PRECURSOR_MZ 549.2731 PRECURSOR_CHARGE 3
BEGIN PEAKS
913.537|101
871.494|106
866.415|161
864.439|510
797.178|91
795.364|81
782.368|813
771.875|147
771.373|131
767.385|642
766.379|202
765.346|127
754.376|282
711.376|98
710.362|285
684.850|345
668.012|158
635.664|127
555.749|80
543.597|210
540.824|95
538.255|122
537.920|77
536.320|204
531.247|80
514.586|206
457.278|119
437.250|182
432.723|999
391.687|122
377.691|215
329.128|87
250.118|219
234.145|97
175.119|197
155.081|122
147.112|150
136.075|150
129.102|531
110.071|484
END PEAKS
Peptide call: NYNRPHPGC(pam)VVYR (confidence 90%)
Modifications: propionamide on C9
Calculated monoisotopic mass: 1644.7943 Da
Share of listed intensity explained: 68%
Cleavages seen: 8 of 12
Taxon: Akkermansia muciniphila
Neutral mass: 1644.797 Da
Stretches of unproven order: N3-H6, V11-Y12
Peak annotations: y7^2 432.723 | b6 782.368 | y6 767.385 | y7 864.439 | immonium H 110.071 | y11^2 684.850 | y5 710.362 | a6 754.376 | a2 250.118 | prec-NH3^3 543.597 | y4 536.320 | y12^2 766.379 | y1 175.119 | y3 437.250 | immonium Y 136.075 | b6-NH3 765.346 | internal PG 155.081 | b6^2 391.687 | internal PGC(pam) 329.128 | b9^2 555.749

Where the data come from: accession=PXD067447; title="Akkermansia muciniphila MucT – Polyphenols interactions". Sample species: Akkermansia muciniphila ATCC BAA-835. Sample conditions: strain: MucT (ATCC BAA-835); material: cells; medium: basal medium; treatment: vehicle control; time: 21 h. The proteins had been digested by trypsin. Peptides were fragmented with HCD and the spectra were recorded on Orbitrap Exploris 480.